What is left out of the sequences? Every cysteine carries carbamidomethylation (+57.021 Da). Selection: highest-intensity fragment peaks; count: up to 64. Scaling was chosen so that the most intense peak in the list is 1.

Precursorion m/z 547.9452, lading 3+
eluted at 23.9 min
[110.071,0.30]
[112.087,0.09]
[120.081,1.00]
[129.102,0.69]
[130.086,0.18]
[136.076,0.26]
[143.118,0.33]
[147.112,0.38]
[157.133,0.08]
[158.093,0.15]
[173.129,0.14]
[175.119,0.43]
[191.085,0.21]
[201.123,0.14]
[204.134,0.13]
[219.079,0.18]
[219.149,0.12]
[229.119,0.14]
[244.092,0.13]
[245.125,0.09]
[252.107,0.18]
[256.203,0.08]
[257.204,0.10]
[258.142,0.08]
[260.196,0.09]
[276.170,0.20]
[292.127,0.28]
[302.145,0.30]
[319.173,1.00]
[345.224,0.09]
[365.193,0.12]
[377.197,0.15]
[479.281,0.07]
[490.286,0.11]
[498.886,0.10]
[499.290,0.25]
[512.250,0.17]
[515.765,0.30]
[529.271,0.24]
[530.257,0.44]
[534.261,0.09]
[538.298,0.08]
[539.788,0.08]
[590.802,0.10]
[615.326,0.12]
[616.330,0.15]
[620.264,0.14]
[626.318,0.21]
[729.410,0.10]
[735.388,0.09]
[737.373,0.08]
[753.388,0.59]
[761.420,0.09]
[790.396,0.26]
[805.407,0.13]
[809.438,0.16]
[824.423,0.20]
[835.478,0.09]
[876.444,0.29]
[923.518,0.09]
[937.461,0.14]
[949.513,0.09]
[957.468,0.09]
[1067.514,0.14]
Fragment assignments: y1+ +K (147.112), y7+ (753.388), y7++ (377.197), y8+ +A (824.423), y10+ +DQ (1067.514), y10++ (534.261), y11++ +L (590.802), y12++ +A (626.318), b3+ +SGF (292.127), y1-H2O+ (129.102), y1-NH3+ (130.086), imm H (110.071), imm F (120.081)
Call: SGFVALDQAPEGHSVK, 90%
PTMs: none
Formula: C72H112N20O24
Theoretical neutral mass: 1640.8158 Da
Intensity explained: 33%
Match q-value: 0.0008
Observed mass: 1640.814 Da
Order not fixed by the main ion series: S1-F3, D7-Q8, P10-V15

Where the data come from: The biological material was derived from Scophthalmus maximus. Sample conditions: material: liver lipid droplets; time: 48 hours post-injection; treatment: PBS injection (control). The protease here was trypsin. Peptides were fragmented with HCD and the spectra were recorded on Q Exactive HF.